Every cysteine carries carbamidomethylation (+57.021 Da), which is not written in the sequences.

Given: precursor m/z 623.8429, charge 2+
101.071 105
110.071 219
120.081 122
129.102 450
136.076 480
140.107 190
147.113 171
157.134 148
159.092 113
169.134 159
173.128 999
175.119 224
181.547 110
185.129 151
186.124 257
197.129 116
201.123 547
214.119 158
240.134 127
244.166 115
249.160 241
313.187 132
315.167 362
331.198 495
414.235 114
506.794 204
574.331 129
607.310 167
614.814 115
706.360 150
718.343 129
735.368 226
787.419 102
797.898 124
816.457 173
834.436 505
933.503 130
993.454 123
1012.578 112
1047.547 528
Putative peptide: YAPVAK[Propionyl]DLASR
Assignment confidence: unlikely
Also possible: none in contention
Precursor neutral mass: 1245.671 Da
Assignments: 136.076: immonium Y | 175.119: y1 | 506.794: y9²⁺ | 816.457: y7 | 1012.578: y9

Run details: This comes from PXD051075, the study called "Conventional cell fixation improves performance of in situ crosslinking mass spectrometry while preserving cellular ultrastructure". Organisms in this study: Escherichia coli and Homo sapiens. Conditions of this sample: strain: A549; material: cells; treatment: no fixation; dose: 1 mM labeling reagent; time: 30 min labeling; medium: Ham's F-12K with 10% FBS. The digest was prepared with trypsin. Fragment spectra were generated by HCD and measured on Orbitrap Eclipse.